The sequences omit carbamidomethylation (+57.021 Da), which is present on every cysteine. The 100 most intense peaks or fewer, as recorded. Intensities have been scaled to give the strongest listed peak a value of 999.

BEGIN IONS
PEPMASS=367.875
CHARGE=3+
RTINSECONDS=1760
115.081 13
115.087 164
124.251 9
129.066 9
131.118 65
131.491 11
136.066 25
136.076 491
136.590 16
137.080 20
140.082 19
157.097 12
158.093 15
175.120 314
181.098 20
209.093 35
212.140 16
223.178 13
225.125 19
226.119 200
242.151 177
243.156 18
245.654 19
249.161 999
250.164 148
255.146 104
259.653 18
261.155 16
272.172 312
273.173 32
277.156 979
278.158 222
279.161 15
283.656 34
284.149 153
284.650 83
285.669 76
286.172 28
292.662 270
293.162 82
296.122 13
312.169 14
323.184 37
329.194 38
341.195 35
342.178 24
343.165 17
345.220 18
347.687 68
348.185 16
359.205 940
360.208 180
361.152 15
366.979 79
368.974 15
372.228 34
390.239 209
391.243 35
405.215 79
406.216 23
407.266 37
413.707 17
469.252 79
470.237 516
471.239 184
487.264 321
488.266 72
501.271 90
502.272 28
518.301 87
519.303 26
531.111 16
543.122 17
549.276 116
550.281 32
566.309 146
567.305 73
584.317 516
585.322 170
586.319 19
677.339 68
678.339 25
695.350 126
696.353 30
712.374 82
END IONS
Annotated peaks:
immonium Y 136.076
y(2)^2 136.590
immonium Y iso1 137.080
y(1)-NH3 158.093
y(1) 175.120
internal-QP 226.119
internal-IQ 242.151
internal-IQ iso1 243.156
a(2) 249.161
a(2) iso1 250.164
y(2)-NH3 255.146
y(2) 272.172
y(2) iso1 273.173
b(2) 277.156
b(2) iso1 278.158
b(2) iso2 279.161
y(5)-H2O^2 283.656
y(5)-NH3^2 284.149
y(5)-NH3^2 iso1 284.650
y(5)^2 292.662
y(5)^2 iso1 293.162
y(3)-H2O 341.195
y(3)-NH3 342.178
y(6)-H2O^2 347.687
y(3) 359.205
y(3) iso1 360.208
b(3)-H2O 372.228
b(3) 390.239
b(3) iso1 391.243
internal-YIQ 405.215
internal-YIQ iso1 406.216
y(4)-H2O 469.252
y(4)-NH3 470.237
y(4)-NH3 iso1 471.239
y(4) 487.264
y(4) iso1 488.266
b(4)-NH3 501.271
b(4)-NH3 iso1 502.272
b(4) 518.301
b(4) iso1 519.303
y(5)-H2O 566.309
y(5) 584.317
y(5) iso1 585.322
y(6)-NH3 695.350
y(6)-NH3 iso1 696.353
y(6) 712.374
Plausible peptides:
1. IYIQPQSPR - very strong, 99%
Theoretical neutral mass: 1100.5978 Da
Bond coverage: 7 of 8
Protein's organism: Homo sapiens

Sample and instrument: Organism(s): Homo sapiens. Proteins were proteolysed with trypsin. Fragmented by HCD.